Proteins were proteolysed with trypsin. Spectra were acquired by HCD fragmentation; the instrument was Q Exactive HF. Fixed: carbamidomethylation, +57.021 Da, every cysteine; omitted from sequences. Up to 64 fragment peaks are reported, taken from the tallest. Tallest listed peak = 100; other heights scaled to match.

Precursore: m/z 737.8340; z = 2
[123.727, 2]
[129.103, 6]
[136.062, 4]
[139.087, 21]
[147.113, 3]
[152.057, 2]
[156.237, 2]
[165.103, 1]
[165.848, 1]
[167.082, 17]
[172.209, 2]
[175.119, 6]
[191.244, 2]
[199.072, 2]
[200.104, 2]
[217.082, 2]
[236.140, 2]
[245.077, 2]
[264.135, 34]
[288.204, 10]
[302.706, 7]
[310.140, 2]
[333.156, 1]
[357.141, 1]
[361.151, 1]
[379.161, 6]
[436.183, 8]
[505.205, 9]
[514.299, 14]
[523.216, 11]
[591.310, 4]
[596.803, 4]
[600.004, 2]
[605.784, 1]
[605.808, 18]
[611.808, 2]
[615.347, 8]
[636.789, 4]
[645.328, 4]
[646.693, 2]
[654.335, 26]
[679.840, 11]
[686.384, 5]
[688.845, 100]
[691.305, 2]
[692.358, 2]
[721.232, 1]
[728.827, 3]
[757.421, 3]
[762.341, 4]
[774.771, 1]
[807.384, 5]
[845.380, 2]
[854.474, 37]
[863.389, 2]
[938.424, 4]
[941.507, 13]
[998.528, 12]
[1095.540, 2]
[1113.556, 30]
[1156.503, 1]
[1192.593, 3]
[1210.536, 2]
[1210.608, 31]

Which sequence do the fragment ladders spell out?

With a charge of 2+, the precursor at m/z 737.8340 amounts to 1473.653 Da as a neutral molecule.

y ions: C-terminus first, starting mass water plus a proton (19.018):
y1 175.119: +156.101 = R
y2 288.204: +113.085 = L/I
y4 514.299: +226.095 = a gap that fits E + P (order open)
y5 615.347: +101.048 = T
y6 686.384: +71.037 = A
y7 757.421: +71.037 = A
y8 854.474: +97.053 = P
y9 941.507: +87.033 = S
y10 998.528: +57.021 = G
y11 1113.556: +115.028 = D
y12 1210.608: +97.052 = P
Last y -> MH+ (whole peptide): 264.05 = unidentified residues

Putting the steps together: [gap 264.05]PDGSPAAT[gap 226.095]LR. This is not a full sequence. I and L are not distinguished.

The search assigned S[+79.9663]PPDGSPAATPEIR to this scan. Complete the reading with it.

The gap of 264.05 is S[+79.9663]P, calculated 264.051.
The gap of 226.095 is PE, calculated 226.095.
Total: 1473.650 Da calculated, 1473.653 Da from the precursor.

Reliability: almost certain
Peak annotations:
m/z 167.08: b2-H3PO4
m/z 175.12: y1
m/z 264.14: b3-H3PO4
m/z 288.20: y2
m/z 310.14: int(PPD)
m/z 357.14: int(PDGS)
m/z 379.16: b4-H3PO4
m/z 436.18: b5-H3PO4
m/z 514.30: y4
m/z 523.22: b6-H3PO4
m/z 596.80: y12-H2O++
m/z 605.81: y12++
m/z 615.35: y5
m/z 645.33: y13-H2O++
m/z 654.34: y13++
m/z 686.38: y6
m/z 688.85: p-H3PO4++
m/z 691.31: b8-H3PO4
m/z 728.83: p-H2O++
m/z 757.42: y7
m/z 762.34: b9-H3PO4
m/z 854.47: y8
m/z 863.39: b10-H3PO4
m/z 941.51: y9
m/z 998.53: y10
m/z 1095.54: y11-H2O
m/z 1113.56: y11
m/z 1192.59: y12-H2O
m/z 1210.61: y12